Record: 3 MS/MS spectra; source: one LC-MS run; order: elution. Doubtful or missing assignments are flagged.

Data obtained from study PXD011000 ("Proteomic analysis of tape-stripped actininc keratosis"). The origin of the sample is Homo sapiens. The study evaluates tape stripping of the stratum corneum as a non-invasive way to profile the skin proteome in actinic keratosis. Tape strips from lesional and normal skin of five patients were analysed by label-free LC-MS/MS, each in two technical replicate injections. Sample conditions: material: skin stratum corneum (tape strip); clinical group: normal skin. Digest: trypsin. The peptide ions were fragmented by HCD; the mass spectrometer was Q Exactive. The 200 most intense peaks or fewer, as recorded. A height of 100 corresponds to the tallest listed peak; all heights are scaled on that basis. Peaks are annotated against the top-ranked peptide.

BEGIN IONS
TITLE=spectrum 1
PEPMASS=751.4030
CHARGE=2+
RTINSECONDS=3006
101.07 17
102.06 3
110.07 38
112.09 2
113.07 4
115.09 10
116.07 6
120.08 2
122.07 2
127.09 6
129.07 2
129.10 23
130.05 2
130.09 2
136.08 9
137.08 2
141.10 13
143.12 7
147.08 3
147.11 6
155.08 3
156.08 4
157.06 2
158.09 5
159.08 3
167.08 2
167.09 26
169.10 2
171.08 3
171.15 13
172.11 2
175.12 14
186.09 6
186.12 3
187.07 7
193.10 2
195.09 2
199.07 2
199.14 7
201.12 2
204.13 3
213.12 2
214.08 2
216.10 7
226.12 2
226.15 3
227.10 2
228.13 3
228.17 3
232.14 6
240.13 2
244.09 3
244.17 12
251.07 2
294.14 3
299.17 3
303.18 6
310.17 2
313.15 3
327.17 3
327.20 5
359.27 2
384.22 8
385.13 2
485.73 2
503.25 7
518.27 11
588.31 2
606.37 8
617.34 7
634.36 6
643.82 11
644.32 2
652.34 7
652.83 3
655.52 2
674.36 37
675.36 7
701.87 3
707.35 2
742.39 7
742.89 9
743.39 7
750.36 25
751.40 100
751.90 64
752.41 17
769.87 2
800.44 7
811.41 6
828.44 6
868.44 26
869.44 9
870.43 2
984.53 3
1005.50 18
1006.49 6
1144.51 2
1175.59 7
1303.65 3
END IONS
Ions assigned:
175.12 → y(1)
232.14 → y(2)
303.18 → y(3)
518.27 → y(5)
617.34 → y(6)
674.36 → y(7)
868.44 → y(8)
1005.50 → y(9)
503.25 → y(9)(2+)
1175.59 → y(11)
588.31 → y(11)(2+)
1303.65 → y(12)
652.34 → y(12)(2+)
701.87 → y(13)(2+)
199.14 → b(2)
327.20 → b(3)
384.22 → b(4)
634.36 → b(6)
828.44 → b(7)
984.53 → b(9)
158.09 → y(1)-NH3
643.82 → y(12)-NH3(2+)
310.17 → b(3)-NH3
811.41 → b(7)-NH3
171.15 → a(2)
606.37 → a(6)
742.39 → prec-H2O(2+)
742.89 → prec-NH3(2+)
751.40 → prec(2+)
129.07 → internal AG
186.09 → internal QG
216.10 → internal SQ
228.13 → internal VQ
299.17 → internal QGL
101.07 → immonium Q
110.07 → immonium H
112.09 → immonium R-NH3
644.32 → y(12)-NH3(2+)+i
652.83 → y(12)(2+)+i
675.36 → y(7)+i
751.90 → prec(2+)+i
752.41 → prec(2+)+2i
Matches:
  VVQGLHH[+57.0215]GVSQAGR (70%)
  VVQGLH[+57.0215]HGVSQAGR (5%)
Too few site-determining ions to place the modification firmly.
Neutral mass: 1500.791 Da

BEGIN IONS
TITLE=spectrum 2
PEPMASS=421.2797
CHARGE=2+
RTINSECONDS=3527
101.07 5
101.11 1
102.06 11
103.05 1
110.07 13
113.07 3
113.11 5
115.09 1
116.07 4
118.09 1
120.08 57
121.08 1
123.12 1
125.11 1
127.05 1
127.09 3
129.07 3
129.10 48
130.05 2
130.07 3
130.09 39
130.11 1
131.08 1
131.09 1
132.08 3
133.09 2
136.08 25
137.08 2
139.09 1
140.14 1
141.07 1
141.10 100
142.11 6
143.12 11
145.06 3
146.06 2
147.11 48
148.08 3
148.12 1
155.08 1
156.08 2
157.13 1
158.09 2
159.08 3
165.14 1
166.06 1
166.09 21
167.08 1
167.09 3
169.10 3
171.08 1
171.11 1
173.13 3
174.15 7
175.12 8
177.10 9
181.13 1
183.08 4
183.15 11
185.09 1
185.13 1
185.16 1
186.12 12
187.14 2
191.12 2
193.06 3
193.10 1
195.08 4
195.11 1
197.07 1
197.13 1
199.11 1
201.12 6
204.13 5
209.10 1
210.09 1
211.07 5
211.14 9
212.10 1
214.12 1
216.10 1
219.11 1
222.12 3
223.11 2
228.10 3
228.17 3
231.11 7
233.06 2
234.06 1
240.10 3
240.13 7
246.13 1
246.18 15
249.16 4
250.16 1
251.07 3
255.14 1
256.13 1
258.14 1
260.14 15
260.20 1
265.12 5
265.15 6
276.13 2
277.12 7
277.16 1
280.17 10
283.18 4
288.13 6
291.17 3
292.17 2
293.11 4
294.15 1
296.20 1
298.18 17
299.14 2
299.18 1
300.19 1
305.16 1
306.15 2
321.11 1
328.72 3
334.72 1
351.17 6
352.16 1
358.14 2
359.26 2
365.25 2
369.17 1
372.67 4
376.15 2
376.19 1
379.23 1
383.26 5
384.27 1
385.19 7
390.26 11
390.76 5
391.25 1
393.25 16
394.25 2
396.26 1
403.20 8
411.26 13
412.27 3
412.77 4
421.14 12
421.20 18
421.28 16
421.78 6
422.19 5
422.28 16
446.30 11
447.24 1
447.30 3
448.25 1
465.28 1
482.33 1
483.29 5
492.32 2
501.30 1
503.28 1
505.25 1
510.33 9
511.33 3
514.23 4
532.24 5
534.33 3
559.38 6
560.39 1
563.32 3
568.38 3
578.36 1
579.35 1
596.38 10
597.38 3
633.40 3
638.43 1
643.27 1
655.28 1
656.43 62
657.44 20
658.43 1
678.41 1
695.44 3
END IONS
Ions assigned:
147.11 → y(1)
246.18 → y(2)
359.26 → y(3)
446.30 → y(4)
559.38 → y(5)
656.43 → y(6)
328.72 → y(6)(2+)
186.12 → b(1)
283.18 → b(2)
396.26 → b(3)
483.29 → b(4)
596.38 → b(5)
695.44 → b(6)
129.10 → y(1)-H2O
130.09 → y(1)-NH3
228.17 → y(2)-H2O
638.43 → y(6)-H2O
379.23 → b(3)-NH3
465.28 → b(4)-H2O
578.36 → b(5)-H2O
579.35 → b(5)-NH3
678.41 → b(6)-NH3
568.38 → a(5)
412.77 → prec-NH3(2+)
280.17 → internal PIS-H2O
298.18 → internal PIS
300.19 → internal SIV
411.26 → internal PISI
510.33 → internal PISIV
101.11 → immonium K
131.09 → y(1)-NH3+i
148.12 → y(1)+i
299.18 → internal PIS+i
412.27 → internal PISI+i
447.30 → y(4)+i
511.33 → internal PISIV+i
560.39 → y(5)+i
597.38 → b(5)+i
657.44 → y(6)+i
Matches:
  [+57.0215]-KPISIVK (40%)
  [+57.0215]-KPLSLVK (40%)
  K[+57.0215]PISIVK (5%)
Neutral mass: 840.545 Da

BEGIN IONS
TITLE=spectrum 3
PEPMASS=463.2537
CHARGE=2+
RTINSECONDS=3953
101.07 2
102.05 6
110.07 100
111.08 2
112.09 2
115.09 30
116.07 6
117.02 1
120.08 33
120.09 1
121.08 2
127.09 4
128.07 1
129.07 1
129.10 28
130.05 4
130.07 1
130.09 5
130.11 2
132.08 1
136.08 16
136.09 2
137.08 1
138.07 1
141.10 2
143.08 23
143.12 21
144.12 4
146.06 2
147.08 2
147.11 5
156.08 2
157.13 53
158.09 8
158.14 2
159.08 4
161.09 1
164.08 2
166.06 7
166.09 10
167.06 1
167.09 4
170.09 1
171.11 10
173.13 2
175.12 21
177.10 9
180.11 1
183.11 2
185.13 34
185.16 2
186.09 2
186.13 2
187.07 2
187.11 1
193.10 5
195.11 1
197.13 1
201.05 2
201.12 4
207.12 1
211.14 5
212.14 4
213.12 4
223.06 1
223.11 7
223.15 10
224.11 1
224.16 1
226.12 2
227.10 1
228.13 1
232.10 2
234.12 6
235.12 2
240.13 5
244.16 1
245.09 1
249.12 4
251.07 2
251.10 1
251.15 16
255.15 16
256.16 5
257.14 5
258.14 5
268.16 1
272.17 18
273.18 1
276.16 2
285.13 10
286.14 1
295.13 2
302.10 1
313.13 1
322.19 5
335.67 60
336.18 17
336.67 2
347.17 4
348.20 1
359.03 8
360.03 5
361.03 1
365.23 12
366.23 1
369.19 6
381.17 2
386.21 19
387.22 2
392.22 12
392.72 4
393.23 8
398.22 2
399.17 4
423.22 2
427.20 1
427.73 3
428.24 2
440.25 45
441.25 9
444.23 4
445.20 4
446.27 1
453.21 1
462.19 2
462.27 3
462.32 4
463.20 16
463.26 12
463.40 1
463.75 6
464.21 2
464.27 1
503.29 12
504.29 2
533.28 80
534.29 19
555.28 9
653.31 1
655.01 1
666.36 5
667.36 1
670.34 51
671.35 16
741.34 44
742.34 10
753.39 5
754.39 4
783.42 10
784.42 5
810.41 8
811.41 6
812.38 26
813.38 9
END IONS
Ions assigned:
175.12 → y(1)
272.17 → y(2)
386.21 → y(3)
533.28 → y(4)
670.34 → y(5)
335.67 → y(5)(2+)
783.42 → y(6)
392.22 → y(6)(2+)
427.73 → y(7)(2+)
143.08 → b(2)
256.16 → b(3)
393.23 → b(4)
158.09 → y(1)-NH3
255.15 → y(2)-NH3
369.19 → y(3)-NH3
115.09 → a(2)
365.23 → a(4)
463.26 → prec(2+)
157.13 → internal AL-CO
185.13 → internal AL
223.15 → internal LH-CO
251.15 → internal LH
257.14 → internal HF-CO
285.13 → internal HF
322.19 → internal ALH
398.22 → internal LHF
399.17 → internal HFN
110.07 → immonium H
112.09 → immonium R-NH3
120.08 → immonium F
111.08 → immonium H+i
121.08 → immonium F+i
158.14 → internal AL-CO+i
186.13 → internal AL+i
224.16 → internal LH-CO+i
273.18 → y(2)+i
286.14 → internal HF+i
336.18 → y(5)(2+)+i
336.67 → y(5)(2+)+2i
366.23 → a(4)+i
387.22 → y(3)+i
392.72 → y(6)(2+)+i
428.24 → y(7)(2+)+i
463.75 → prec(2+)+i
534.29 → y(4)+i
671.35 → y(5)+i
784.42 → y(6)+i
Matches:
  AALHFNPR (99%)
Formula: C42H64N14O10
Calculated mass: 924.4930 Da
Matched intensity: 59%
Bond coverage: 7 of 7
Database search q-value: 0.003
Neutral mass: 924.493 Da